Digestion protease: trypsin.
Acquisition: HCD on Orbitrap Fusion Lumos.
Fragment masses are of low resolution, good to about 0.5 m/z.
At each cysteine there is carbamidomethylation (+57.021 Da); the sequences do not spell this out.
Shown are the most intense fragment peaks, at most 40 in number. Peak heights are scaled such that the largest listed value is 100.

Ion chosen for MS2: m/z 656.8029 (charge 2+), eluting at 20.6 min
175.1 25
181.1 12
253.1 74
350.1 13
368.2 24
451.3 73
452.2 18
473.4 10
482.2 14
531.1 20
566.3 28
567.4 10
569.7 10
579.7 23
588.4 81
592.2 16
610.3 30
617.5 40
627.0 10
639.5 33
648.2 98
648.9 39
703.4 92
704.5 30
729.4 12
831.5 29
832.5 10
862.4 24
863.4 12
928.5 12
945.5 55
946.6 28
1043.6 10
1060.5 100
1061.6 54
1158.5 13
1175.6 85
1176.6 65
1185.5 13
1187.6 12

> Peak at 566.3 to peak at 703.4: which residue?
The gap amounts to 137.1; the matching residue is histidine (H) at residue mass 137.1.

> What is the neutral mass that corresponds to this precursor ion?
1311.591 Da, i.e. (m/z − 1.00728) × 2.

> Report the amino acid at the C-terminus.
Arginine (R).

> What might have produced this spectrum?
HDDNKHDLYR (0.99)

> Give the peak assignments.
175.1	y1
253.1	b2
350.1	b3-H2O
368.2	b3
451.3	y3
452.2	y3 13C
473.4	y7++
482.2	b4
531.1	y8++
566.3	y4
567.4	y4 13C
588.4	y9++
592.2	b5-H2O
610.3	b5
648.2	p-H2O++
703.4	y5
704.5	y5 13C
729.4	b6-H2O
831.5	y6
832.5	y6 13C
862.4	b7
863.4	b7 13C
928.5	y7-NH3
945.5	y7
946.6	y7 13C
1060.5	y8
1061.6	y8 13C
1158.5	y9-NH3
1175.6	y9
1176.6	y9 13C

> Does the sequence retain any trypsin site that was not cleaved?
Yes: after K5 (1 in all).